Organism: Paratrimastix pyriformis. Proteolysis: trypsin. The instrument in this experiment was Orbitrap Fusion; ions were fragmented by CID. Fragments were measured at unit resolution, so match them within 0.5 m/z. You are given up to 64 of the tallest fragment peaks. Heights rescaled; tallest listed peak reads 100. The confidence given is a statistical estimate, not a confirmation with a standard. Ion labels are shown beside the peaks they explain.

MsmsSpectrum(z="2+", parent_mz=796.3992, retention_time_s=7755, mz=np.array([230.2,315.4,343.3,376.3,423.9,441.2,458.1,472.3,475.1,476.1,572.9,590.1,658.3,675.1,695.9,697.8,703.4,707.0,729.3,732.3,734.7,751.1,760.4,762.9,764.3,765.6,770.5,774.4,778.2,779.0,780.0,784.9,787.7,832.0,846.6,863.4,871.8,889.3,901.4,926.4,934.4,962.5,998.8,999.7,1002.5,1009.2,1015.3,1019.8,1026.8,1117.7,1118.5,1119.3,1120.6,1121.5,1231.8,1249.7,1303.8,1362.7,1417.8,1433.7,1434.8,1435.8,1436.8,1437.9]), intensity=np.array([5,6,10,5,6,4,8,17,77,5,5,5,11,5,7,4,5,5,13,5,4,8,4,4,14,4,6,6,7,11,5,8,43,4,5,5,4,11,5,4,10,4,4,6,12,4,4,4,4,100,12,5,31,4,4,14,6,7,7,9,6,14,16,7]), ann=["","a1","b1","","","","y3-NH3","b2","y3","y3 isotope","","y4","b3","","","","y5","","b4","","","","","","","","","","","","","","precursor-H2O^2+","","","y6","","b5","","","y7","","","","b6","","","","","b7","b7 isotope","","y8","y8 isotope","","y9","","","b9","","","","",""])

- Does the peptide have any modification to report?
  Yes, it has a TMT 6/10/11-plex tag on the N-terminus and carbamidomethylation on C5.

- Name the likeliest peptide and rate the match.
  [+229.1629]-LEWAC[+57.0215]LDWNR
Match confidence: 99%
Could also be: none

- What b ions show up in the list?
  b1, b2, b3, b4, b5, b6, b7 and b9.

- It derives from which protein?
  L-amino acid N-acyltransferase YncA (PAPYR_802, A0ABQ8UUH9), residues 141 to 150.

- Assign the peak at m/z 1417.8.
  The annotation at m/z 1417.8 is b9, which stands for the first 9 residues (LEWACLDWN), charge 1+.